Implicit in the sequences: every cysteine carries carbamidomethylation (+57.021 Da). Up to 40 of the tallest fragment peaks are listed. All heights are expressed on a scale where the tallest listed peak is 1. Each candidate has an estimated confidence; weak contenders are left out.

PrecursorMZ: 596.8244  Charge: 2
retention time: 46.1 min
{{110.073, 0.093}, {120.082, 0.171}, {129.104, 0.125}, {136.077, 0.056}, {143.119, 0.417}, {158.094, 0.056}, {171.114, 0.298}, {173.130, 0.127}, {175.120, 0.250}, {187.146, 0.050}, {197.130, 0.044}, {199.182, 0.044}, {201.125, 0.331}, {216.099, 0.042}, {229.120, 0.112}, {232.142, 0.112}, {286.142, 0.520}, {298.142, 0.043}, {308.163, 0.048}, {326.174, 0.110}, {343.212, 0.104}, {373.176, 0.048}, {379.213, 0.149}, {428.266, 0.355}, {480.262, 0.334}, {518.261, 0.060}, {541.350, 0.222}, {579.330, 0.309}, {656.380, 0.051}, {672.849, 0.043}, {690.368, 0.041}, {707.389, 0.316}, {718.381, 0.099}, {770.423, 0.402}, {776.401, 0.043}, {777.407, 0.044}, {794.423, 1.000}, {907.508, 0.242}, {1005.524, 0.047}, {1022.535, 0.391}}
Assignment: GLDLSQVTFGR
P(correct): 99%
PTMs: none; Calculated mass: 1191.6248 Da; Explained intensity: 71%; Protein match: Nyctalopin (NYX, Q9GZU5); Measured neutral mass: 1191.634 Da; Order not shown by the fragments: G1-L2
Fragment ions:
imm F 120.08
a2 143.12
y1-NH3 158.09
b2 171.11
int LS-CO 173.13
y1 175.12
int LS 201.13
int SQ 216.10
int LD 229.12
y2 232.14
b3 286.14
y3 379.21
y4 480.26
y5 579.33
y6-NH3 690.37
y6 707.39
y7 794.42
y8 907.51
y9 1022.54

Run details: The analysed material came from Homo sapiens. Acquired with HCD fragmentation.